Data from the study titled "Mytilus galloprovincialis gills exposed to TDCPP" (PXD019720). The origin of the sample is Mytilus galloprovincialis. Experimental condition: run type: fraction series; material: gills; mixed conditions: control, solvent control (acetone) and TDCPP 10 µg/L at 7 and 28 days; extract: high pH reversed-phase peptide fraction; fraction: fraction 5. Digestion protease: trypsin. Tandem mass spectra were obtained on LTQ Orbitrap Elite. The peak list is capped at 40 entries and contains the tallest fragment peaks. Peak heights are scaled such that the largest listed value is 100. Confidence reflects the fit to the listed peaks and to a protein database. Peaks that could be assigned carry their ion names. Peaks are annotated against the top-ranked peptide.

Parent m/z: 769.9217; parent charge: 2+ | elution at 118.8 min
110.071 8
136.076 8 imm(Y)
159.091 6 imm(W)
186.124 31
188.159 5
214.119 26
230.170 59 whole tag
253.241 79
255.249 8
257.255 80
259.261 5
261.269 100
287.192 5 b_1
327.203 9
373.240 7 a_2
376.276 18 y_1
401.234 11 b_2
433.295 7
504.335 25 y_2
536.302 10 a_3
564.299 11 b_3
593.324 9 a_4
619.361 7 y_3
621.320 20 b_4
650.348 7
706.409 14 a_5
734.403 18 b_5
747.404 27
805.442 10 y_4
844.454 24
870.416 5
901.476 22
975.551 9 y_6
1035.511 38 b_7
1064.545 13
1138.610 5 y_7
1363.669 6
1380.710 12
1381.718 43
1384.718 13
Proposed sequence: [TMT6plex]-GNYGIWDQK[TMT6plex]
Probability correct: 98%
Molecular formula: C65[13C]8H109N15[15N]2O19
Calculated mass: 1537.8295 Da
Precursor error: -0.4 ppm
Bond coverage: 8 of 8
Measured neutral mass: 1537.829 Da
Residues whose order the peaks leave open: none